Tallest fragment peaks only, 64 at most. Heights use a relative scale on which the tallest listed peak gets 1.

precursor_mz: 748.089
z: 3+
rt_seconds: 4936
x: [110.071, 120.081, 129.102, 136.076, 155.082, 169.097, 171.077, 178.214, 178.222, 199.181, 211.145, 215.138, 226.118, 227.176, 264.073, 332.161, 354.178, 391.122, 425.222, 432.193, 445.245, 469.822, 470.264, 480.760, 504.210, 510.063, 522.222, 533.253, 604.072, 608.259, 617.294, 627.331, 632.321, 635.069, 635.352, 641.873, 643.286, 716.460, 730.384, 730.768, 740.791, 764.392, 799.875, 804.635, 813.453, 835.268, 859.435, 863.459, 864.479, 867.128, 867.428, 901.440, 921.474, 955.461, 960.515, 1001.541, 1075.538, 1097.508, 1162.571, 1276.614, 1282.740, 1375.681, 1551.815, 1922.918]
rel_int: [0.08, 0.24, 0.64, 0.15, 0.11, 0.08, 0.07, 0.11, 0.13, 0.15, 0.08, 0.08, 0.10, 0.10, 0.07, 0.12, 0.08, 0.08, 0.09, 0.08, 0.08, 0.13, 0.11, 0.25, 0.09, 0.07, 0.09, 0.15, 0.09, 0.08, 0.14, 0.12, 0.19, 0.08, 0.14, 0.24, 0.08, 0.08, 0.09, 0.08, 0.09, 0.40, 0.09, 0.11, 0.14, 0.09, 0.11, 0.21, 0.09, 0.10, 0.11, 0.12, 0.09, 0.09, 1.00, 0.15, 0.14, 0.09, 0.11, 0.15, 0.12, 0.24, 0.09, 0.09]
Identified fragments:
635.35,y5
764.39,y6 +E
863.46,y7 +V
960.52,y8 +P
480.76,y8++
1075.54,y9 +D
1162.57,y10 +S
1276.61,y11 +N
1375.68,y12 +V
859.44,y15++ +DKV
1282.74,b12
641.87,b12++
120.08,imm F
Sequence: KLGILDKVVNSDPVEEAIRF 90%
Modified residues: none
Chemical formula: C101H168N26O31
Calculated monoisotopic mass: 2241.2369 Da
Intensity explained: 37%
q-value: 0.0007
Organism: Homo sapiens

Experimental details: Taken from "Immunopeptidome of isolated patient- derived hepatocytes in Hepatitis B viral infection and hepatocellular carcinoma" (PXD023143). Organism of origin: Homo sapiens. The sample: extract: HLA-I bound peptides (immunoprecipitation). Take into account that no protease digestion was applied to these peptides. Instrument = Orbitrap Fusion Lumos; fragmentation = HCD.